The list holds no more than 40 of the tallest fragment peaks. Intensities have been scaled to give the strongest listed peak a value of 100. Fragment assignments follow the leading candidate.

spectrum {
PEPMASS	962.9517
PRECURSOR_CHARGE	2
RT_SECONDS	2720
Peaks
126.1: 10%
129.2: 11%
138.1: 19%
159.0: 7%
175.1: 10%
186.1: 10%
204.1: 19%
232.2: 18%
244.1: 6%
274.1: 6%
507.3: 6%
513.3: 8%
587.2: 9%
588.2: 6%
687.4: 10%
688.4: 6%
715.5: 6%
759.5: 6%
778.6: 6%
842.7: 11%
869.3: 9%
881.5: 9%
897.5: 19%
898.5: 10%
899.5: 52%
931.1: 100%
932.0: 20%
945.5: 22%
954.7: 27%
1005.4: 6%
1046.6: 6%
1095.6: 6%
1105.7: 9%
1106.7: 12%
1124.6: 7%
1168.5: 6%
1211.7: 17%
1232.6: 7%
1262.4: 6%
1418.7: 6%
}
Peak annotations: 175.1 = y1 +R, 232.2 = y2 +G, 513.3 = y5 +PAL, 715.5 = y7 +MA, 945.5 = y9 +DD, 1046.6 = y10 +T, 1232.6 = y11 +W, 1418.7 = y13 +GE, 778.6 = y14^2 +H, 842.7 = y16^2 +AG, 507.3 = b5, 1095.6 = b10, 897.5 = y17-H2O^2, 159.0 = imm(W)
Peptide call: LQAGHGEWTDDMAPALGR (99%)
Mods: none | Molecular formula: C82H125N25O27S | Error: -0.5 ppm | Intensity explained: 25% | Bonds covered: 11 of 17 | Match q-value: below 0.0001 | Organism: Mus musculus

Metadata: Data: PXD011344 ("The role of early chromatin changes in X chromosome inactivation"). Species: Mus musculus. The sample: strain: TX1072 female embryonic stem cell line or derived clone; material: embryonic stem cell nuclear extract; extract: anti-FLAG immunoprecipitation, on-bead digest. The digesting enzyme was trypsin. Data were collected with HCD fragmentation on Orbitrap Fusion. Expect fragment mass errors of up to 0.5 m/z.